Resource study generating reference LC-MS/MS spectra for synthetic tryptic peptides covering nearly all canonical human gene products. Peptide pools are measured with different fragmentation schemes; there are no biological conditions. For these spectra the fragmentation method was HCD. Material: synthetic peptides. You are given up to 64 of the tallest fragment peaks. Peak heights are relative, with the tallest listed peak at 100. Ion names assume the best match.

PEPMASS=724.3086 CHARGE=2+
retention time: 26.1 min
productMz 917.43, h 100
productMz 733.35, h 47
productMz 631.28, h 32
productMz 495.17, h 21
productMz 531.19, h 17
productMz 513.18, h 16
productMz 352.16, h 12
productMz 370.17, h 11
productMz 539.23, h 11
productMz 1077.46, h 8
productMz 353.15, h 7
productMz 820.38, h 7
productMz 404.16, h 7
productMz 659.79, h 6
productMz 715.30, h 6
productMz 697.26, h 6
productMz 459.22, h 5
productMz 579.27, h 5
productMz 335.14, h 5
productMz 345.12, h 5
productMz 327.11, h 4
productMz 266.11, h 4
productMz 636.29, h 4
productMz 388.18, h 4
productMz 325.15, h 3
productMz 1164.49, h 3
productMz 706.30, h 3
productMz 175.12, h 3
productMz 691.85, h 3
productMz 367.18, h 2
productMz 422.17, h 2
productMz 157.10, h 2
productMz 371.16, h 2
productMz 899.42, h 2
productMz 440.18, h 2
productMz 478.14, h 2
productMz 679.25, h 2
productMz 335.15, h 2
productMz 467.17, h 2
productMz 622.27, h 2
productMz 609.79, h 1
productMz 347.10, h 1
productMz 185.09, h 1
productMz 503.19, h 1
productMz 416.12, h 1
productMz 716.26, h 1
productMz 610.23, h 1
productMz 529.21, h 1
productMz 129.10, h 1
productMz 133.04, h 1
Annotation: {"immonium C(cam)": 133.04, "int. PS-CO": 157.10, "y1": 175.12, "int. PS": 185.09, "b3-H2O": 266.11, "int. PSC(cam)-H2O": 327.11, "y2": 335.15, "int. PSC(cam)": 345.12, "b4-H2O": 353.15, "y6++": 367.18, "b4": 371.16, "y8++": 459.22, "a5": 503.19, "b5-H2O": 513.18, "int. PSC(cam)PS": 529.21, "b5": 531.19, "y9++": 539.23, "y4": 579.27, "b6-H2O": 610.23, "y11-H2O++": 622.27, "y11++": 631.28, "y5": 636.29, "y12++": 659.79, "b7-H2O": 697.26, "precursor-H2O++": 715.30, "y6": 733.35, "y7": 820.38, "y8-H2O": 899.42, "y8": 917.43, "y9": 1077.46, "y10": 1164.49}
Likeliest peptide: EGPSC(cam)PSPGPFC(cam)R
Certainty: 0.99
Modifications: carbamidomethylation on C5 and carbamidomethylation on C12
Elemental formula: C60H90N18O20S2
Precursor error: +0.4 ppm
Matched intensity: 79%
Backbone bonds with an ion: 11 of 12
Precursor neutral mass: 1446.603 Da
Stretches of unproven order: P10-F11